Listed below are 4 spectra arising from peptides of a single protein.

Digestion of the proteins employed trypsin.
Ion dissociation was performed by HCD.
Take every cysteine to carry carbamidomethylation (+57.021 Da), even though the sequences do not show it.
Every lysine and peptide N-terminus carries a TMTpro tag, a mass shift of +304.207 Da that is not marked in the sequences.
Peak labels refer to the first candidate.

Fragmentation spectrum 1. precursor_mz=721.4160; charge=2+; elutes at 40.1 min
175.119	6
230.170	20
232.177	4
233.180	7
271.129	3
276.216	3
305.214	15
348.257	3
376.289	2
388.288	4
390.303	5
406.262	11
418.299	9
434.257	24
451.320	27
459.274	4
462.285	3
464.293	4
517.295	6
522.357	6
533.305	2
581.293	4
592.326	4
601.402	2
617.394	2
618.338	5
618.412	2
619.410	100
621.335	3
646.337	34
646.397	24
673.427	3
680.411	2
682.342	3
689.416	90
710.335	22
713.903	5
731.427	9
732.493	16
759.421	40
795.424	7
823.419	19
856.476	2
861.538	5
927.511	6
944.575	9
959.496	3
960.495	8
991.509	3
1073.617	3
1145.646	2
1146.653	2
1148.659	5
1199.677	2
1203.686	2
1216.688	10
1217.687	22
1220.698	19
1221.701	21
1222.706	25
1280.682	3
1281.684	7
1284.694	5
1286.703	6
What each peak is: [(619.41, "y3"), (689.42, "prec-64^2"), (759.42, "b4-64"), (646.34, "b3-64"), (451.32, "y1"), (434.26, "b1"), (710.34, "b3"), (823.42, "b4"), (732.49, "y4"), (305.21, "tag ion"), (406.26, "a1"), (944.58, "y6-64"), (795.42, "a4"), (927.51, "b6-64"), (522.36, "y2"), (517.30, "b2-64"), (861.54, "y5"), (581.29, "b2"), (682.34, "a3"), (991.51, "b6"), (856.48, "b5-64"), (601.40, "y3-18")]
Ranked matches:
1) EM(ox)ELPAK: very high, 99%

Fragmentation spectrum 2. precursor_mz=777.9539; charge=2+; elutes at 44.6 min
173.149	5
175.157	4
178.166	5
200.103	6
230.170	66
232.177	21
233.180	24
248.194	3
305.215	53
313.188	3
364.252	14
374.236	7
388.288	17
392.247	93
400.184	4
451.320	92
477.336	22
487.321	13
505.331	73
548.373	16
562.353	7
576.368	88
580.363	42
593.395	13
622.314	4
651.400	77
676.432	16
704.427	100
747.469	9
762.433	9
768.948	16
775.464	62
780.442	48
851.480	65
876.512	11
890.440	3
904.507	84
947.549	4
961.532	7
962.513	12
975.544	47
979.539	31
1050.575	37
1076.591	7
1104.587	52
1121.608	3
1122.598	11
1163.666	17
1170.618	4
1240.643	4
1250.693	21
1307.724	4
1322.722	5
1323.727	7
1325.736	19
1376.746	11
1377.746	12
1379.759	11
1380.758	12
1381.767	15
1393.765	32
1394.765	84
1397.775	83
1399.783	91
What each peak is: [(704.43, "b4"), (392.25, "b1"), (451.32, "y1"), (576.37, "b3"), (904.51, "b6"), (651.40, "y3"), (505.33, "b2"), (851.48, "y5"), (775.46, "b5"), (305.22, "tag ion"), (1104.59, "b8"), (780.44, "y4"), (975.54, "b7"), (580.36, "y2"), (1050.58, "y7"), (979.54, "y6"), (477.34, "a2"), (1163.67, "y8"), (676.43, "a4"), (548.37, "a3"), (768.95, "prec-18^2"), (364.25, "a1"), (487.32, "b2-18"), (962.51, "y6-17"), (876.51, "a6"), (762.43, "y4-18"), (747.47, "a5"), (562.35, "y2-18"), (961.53, "y6-18"), (1076.59, "a8"), (200.10, "int AQ"), (947.55, "a7"), (400.18, "int AQAE"), (313.19, "int LAQ")]
Ranked matches:
1) SLAQAEAEK: very high, 99%

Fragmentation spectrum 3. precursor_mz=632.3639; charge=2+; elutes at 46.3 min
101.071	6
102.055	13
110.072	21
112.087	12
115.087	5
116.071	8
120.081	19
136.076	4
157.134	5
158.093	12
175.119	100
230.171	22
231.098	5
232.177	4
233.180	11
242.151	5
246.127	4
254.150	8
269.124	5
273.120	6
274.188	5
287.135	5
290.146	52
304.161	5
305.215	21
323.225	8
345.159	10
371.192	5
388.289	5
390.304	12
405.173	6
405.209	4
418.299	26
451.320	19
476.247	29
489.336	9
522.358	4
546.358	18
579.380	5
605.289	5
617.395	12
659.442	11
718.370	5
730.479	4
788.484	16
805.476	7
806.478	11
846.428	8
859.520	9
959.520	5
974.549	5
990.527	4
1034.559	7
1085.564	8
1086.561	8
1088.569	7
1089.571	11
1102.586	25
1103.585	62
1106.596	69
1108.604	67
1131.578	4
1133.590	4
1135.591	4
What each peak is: [(175.12, "y1"), (476.25, "y4"), (418.30, "b1"), (305.22, "tag ion"), (546.36, "b2"), (788.48, "b4"), (102.06, "immonium E"), (158.09, "y1-17"), (390.30, "a1"), (112.09, "immonium R-17"), (659.44, "b3"), (859.52, "b5"), (846.43, "y7"), (101.07, "immonium Q"), (287.14, "y2-17"), (718.37, "y6"), (304.16, "y2"), (605.29, "y5"), (371.19, "int QLE"), (405.21, "y3")]
Ranked matches:
1) LQLEATER: very high, 99%

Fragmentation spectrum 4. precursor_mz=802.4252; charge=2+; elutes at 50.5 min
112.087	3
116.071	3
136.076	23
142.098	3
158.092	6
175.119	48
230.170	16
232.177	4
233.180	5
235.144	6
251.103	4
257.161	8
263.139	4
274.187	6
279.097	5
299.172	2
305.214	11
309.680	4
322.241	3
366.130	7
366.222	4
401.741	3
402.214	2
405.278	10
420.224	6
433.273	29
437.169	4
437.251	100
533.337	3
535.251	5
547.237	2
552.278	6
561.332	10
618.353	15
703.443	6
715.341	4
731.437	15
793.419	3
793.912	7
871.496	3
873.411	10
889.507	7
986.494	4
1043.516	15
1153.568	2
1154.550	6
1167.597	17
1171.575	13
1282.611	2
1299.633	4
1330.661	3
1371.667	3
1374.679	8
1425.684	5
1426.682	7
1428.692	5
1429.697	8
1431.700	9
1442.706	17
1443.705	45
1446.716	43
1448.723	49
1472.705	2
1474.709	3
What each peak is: [(437.25, "y3"), (175.12, "y1"), (433.27, "b1"), (136.08, "immonium Y"), (1167.60, "b8"), (618.35, "b3"), (731.44, "b4"), (1043.52, "y9"), (1171.58, "y10"), (305.21, "tag ion"), (561.33, "b2"), (873.41, "y7"), (405.28, "a1"), (257.16, "y2-17"), (366.13, "int SYD"), (793.91, "prec-17^2"), (889.51, "b6"), (235.14, "int YV-28"), (703.44, "a4"), (1154.55, "y10-17"), (552.28, "y4"), (420.22, "y3-17"), (274.19, "y2"), (158.09, "y1-17"), (535.25, "y4-17"), (279.10, "int YD"), (263.14, "int YV"), (251.10, "int SY"), (437.17, "int ASYD"), (986.49, "y8"), (715.34, "y5"), (1330.66, "b9"), (871.50, "b6-18"), (533.34, "a2"), (112.09, "immonium R-17"), (793.42, "prec-18^2"), (1153.57, "y10-18"), (299.17, "int QGL")]
Ranked matches:
1) QQGLASYDYVR: very high, 99%

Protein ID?
Plectin (PLEC, Q15149, Homo sapiens).